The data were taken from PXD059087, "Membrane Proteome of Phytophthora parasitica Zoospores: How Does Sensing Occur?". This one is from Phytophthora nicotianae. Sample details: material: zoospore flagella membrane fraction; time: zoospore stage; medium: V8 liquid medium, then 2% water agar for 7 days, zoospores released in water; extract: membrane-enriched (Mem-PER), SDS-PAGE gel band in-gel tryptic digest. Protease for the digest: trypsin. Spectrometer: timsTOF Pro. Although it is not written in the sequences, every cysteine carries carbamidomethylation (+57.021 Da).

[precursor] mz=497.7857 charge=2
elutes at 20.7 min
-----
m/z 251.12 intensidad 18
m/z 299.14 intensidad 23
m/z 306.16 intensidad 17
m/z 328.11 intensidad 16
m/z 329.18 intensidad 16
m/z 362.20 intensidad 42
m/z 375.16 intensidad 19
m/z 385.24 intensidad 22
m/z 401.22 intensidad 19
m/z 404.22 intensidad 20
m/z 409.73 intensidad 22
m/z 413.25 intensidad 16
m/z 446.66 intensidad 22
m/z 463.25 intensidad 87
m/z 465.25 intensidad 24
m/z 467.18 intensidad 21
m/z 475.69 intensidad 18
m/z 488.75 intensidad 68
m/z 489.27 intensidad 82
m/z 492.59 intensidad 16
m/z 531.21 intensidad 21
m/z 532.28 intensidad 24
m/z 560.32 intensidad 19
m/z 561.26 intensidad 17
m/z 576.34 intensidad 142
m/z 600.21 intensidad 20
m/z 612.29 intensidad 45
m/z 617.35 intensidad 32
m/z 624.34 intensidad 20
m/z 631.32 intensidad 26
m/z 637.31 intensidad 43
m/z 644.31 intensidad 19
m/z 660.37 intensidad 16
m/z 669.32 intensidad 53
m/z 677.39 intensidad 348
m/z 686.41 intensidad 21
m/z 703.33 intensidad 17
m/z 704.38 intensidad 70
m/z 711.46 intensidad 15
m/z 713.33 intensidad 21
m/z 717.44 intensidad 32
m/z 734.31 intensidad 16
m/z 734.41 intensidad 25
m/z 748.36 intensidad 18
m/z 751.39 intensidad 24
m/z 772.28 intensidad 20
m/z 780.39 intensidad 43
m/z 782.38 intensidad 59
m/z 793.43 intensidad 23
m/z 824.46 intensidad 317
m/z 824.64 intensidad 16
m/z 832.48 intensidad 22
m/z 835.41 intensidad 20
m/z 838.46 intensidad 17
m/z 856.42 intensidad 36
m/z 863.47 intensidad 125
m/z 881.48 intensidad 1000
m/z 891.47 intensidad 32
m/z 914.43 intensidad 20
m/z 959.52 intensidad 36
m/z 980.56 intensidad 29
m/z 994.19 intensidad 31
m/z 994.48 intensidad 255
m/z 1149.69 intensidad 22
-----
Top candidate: IGFTITSQK (confidence 99%)
Modifications: none
Calculated mass: 993.5495 Da
Error: +7.4 ppm
Neutral mass: 993.557 Da
Matched peaks: 362.20 y3, 401.22 b4-H2O, 404.22 y7-NH3++, 463.25 y4, 489.27 p-NH3++, 576.34 y5, 660.37 y6-NH3, 677.39 y6, 824.46 y7, 863.47 y8-H2O, 881.48 y8